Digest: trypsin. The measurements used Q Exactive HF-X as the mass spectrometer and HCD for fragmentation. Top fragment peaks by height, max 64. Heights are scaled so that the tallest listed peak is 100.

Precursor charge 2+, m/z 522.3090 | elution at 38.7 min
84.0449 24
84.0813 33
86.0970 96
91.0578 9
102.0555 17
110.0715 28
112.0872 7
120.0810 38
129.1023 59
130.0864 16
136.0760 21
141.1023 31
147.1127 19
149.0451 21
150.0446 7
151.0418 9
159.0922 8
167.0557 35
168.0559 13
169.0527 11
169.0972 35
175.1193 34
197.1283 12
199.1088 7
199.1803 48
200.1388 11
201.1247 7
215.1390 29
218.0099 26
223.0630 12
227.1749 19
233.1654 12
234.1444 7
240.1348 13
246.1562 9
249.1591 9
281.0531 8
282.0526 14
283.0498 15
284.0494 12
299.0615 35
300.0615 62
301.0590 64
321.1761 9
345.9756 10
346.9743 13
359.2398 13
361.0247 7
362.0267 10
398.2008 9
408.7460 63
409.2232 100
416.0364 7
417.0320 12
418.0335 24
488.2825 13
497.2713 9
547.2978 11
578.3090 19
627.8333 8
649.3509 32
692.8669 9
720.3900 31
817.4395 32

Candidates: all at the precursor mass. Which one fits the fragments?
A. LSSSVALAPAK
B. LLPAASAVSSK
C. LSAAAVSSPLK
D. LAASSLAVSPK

Answer: B

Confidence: 99%
Fragment ions:
ion	m/z
immonium K-NH3	84.0813
immonium L/I	86.0970
y1-H2O	129.1023
y1-NH3	130.0864
y1	147.1127
a2	199.1803
b2	227.1749
y2	234.1444
internal-PAA	240.1348
y3	321.1761
internal-PAASA	398.2008
y9 2+	409.2232
internal-PAASAV	497.2713
y6	578.3090
y7	649.3509
y8	720.3900
y9	817.4395